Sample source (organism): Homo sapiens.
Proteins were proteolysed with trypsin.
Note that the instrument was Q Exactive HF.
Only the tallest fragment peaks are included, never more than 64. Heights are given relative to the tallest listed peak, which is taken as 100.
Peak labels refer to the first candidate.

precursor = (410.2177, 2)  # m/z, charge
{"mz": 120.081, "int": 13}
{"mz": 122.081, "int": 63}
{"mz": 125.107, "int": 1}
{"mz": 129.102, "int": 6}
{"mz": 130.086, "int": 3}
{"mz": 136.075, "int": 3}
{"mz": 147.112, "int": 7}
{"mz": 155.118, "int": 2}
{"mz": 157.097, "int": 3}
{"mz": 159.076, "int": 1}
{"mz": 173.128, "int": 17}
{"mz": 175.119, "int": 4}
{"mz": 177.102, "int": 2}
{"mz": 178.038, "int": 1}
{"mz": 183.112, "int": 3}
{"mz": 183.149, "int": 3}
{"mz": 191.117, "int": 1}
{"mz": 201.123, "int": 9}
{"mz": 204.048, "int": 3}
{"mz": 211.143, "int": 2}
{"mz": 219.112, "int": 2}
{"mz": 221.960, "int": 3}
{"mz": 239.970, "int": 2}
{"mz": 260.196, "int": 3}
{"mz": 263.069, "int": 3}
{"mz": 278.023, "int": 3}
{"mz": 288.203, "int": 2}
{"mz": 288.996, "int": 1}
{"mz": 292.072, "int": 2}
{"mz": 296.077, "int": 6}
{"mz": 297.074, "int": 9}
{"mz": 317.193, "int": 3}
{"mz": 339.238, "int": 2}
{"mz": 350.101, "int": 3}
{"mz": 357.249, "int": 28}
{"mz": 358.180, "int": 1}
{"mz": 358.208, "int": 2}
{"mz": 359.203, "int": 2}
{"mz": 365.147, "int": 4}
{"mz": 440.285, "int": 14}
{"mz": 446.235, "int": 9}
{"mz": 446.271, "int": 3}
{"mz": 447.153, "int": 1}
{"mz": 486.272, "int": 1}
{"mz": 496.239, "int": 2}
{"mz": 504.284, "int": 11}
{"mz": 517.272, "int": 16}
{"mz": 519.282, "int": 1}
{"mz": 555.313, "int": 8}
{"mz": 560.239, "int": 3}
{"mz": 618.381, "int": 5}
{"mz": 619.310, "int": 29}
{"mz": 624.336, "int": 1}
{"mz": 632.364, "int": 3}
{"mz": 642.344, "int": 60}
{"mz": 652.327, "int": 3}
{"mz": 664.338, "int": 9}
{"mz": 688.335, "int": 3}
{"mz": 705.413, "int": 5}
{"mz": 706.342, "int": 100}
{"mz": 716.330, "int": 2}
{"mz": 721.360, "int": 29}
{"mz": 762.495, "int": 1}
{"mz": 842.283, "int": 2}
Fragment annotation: y1 +K 147.112 | y2 +L 260.196 | y3 +P 357.249 | y4 +M[+15.9949] 504.284 | y5 +D 619.310 | y6 +S 706.342 | b2 +LS 201.123 | b5 +DM[+15.9949]P 560.239 | y1-18 129.102 | y1-17 130.086 | y3-18 339.238 | y4-64 440.285 | y4-18 486.272 | y5-64 555.313 | y6-64 642.344 | y6-18 688.335 | b2-18 183.112 | b5-64 496.239 | a2 173.128 | int. SDM[+15.9949] 350.101 | int. M[+15.9949]PL 358.180 | int. SDM[+15.9949]P 447.153
Possible sequences:
#1 LSDM[+15.9949]PLK 0.99
Precursor error: +0.1 ppm | Protein match: UDP-glucose:glycoprotein glucosyltransferase 1 (UGGT1, Q9NYU2) | Residues: 1028-1034 | Organism: Homo sapiens | Neutral mass: 818.421 Da | Order not fixed by the main ion series: none